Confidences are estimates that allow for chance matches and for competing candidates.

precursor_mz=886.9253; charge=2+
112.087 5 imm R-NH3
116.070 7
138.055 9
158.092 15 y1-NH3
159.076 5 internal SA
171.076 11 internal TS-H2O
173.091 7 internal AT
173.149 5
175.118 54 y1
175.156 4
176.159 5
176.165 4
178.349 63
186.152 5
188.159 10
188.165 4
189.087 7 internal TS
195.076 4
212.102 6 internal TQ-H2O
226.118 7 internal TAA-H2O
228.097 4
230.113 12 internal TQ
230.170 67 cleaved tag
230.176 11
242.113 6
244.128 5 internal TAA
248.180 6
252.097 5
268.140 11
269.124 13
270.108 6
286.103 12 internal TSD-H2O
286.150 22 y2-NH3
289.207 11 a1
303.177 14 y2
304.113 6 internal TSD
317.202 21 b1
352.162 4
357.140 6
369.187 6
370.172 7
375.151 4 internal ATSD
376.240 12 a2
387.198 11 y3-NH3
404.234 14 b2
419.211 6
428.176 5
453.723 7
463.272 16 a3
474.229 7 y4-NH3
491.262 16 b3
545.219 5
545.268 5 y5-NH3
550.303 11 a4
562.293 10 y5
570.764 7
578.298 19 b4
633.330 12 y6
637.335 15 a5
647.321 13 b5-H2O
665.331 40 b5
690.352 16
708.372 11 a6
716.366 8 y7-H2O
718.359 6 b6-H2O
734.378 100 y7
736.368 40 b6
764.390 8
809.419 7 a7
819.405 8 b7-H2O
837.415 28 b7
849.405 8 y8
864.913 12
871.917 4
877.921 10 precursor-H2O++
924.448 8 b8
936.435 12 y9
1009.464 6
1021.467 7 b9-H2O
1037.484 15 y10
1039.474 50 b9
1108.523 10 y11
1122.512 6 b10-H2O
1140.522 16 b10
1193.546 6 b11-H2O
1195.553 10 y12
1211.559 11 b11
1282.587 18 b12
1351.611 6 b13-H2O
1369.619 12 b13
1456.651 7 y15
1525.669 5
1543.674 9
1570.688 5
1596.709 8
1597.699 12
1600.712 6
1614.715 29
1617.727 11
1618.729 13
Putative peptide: (+229.16)-SSSSSATSDTAASTQR
Confidence in the match: high, 99%
PTMs: a TMT 6/10/11-plex tag on the N-terminus; Chemical formula: C65[13C]4H118N21[15N]O32; Error: -1.5 ppm; Matched intensity: 71%; Bonds covered: 15 of 15; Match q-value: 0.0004; Neutral mass: 1771.836 Da

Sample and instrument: Species listed for the study: Homo sapiens and Mus musculus. The study profiles proteome, phosphoproteome and enriched kinome of estrogen receptor-positive breast cancer patient-derived xenograft tumors, including ESR1 fusion-driven models, to find kinase reprogramming that could be targeted. Tumors were compared in multiplexed TMT experiments with deep fractionation and by targeted kinobead assays. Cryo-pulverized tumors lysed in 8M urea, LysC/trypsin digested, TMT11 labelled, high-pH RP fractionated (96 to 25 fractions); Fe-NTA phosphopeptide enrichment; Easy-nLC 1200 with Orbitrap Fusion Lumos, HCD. Conditions of this sample: material: patient-derived xenograft tumor; clinical group: ER-positive breast cancer; fraction: 05. Digestion was done with trypsin. Fragmentation: HCD.